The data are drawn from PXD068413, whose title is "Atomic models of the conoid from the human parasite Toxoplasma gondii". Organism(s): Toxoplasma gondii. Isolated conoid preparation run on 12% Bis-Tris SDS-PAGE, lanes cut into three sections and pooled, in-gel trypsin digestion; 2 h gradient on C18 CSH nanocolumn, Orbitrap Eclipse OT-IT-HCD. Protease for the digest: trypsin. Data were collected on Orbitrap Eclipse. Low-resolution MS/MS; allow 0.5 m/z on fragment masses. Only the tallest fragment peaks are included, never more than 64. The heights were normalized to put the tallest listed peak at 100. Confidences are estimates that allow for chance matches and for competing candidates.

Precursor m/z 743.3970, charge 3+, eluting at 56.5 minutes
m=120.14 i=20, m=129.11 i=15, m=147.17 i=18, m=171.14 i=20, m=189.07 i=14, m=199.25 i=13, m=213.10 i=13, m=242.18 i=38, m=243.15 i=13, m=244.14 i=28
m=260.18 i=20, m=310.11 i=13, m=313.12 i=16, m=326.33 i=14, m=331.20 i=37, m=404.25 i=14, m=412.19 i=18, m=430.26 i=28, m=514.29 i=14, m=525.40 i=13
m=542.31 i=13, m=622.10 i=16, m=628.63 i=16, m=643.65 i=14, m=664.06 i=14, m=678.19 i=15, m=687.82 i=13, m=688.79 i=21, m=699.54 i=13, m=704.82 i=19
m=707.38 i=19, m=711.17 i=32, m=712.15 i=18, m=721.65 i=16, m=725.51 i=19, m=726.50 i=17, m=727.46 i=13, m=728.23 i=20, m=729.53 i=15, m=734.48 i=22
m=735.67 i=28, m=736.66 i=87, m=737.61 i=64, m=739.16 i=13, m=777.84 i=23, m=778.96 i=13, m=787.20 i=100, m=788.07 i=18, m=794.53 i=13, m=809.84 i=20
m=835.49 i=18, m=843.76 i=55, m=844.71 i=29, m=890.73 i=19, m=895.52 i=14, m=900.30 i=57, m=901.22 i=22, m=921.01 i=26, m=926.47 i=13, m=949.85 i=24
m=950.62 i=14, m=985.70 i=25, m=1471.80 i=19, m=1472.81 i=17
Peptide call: STAAVILTPTENHFTLKC(cam)PK
ID confidence: confident
Chemical formula: C99H162N26O30S; Monoisotopic mass: 2227.1671 Da; Cleavages seen: 11 of 19; Measured neutral mass: 2227.169 Da; Stretches of unproven order: S1-T2, T10-K17
Peaks accounted for:
m=120.14 i=20 (immonium F), m=129.11 i=15 (y1-H2O), m=147.17 i=18 (y1), m=171.14 i=20 (b2-H2O), m=189.07 i=14 (b2), m=199.25 i=13 (unassigned), m=213.10 i=13 (unassigned), m=242.18 i=38 (b3-H2O), m=243.15 i=13 (unassigned), m=244.14 i=28 (y2)
m=260.18 i=20 (b3), m=310.11 i=13 (unassigned), m=313.12 i=16 (b4-H2O), m=326.33 i=14 (unassigned), m=331.20 i=37 (b4), m=404.25 i=14 (y3), m=412.19 i=18 (b5-H2O), m=430.26 i=28 (b5), m=514.29 i=14 (y4-H2O), m=525.40 i=13 (b6-H2O or y13+++)
m=542.31 i=13 (unassigned), m=622.10 i=16 (unassigned), m=628.63 i=16 (unassigned), m=643.65 i=14 (unassigned), m=664.06 i=14 (unassigned), m=678.19 i=15 (unassigned), m=687.82 i=13 (y11++), m=688.79 i=21 (unassigned), m=699.54 i=13 (unassigned), m=704.82 i=19 (unassigned)
m=707.38 i=19 (unassigned), m=711.17 i=32 (unassigned), m=712.15 i=18 (unassigned), m=721.65 i=16 (unassigned), m=725.51 i=19 (unassigned), m=726.50 i=17 (unassigned), m=727.46 i=13 (unassigned), m=728.23 i=20 (unassigned), m=729.53 i=15 (a8 or y6-NH3), m=734.48 i=22 (unassigned)
m=735.67 i=28 (unassigned), m=736.66 i=87 (y12++), m=737.61 i=64 (unassigned), m=739.16 i=13 (unassigned), m=777.84 i=23 (unassigned), m=778.96 i=13 (unassigned), m=787.20 i=100 (y13++), m=788.07 i=18 (unassigned), m=794.53 i=13 (unassigned), m=809.84 i=20 (unassigned)
m=835.49 i=18 (unassigned), m=843.76 i=55 (y14++), m=844.71 i=29 (unassigned), m=890.73 i=19 (unassigned), m=895.52 i=14 (unassigned), m=900.30 i=57 (y15++), m=901.22 i=22 (unassigned), m=921.01 i=26 (unassigned), m=926.47 i=13 (unassigned), m=949.85 i=24 (y16++)
m=950.62 i=14 (unassigned), m=985.70 i=25 (unassigned), m=1471.80 i=19 (y12), m=1472.81 i=17 (y12 13C)